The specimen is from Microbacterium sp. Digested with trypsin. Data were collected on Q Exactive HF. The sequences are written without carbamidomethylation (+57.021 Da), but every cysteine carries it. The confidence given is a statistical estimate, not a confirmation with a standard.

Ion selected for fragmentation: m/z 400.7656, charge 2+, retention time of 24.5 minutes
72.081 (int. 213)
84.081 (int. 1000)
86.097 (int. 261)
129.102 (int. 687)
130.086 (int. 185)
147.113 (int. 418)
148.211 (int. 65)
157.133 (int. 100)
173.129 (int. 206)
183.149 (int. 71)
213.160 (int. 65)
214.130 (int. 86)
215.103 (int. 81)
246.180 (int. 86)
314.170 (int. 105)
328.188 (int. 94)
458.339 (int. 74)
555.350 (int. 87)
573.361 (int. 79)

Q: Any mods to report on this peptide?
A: Negative.

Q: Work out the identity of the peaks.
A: y1 +K 147.11, y2 +V 246.18, y4 +VL 458.34, y5 +D 573.36, b5 555.35, y1-18 129.10, y1-17 130.09, internal-VDV 314.17, internal-DVL 328.19, imm(V) 72.08, imm(K-17) 84.08, imm(L/I) 86.10

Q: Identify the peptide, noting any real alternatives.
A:
- KVDVLVK | confident

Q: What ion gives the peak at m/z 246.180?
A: m/z 246.180: y2, the last 2 residues (VK), charge 1+.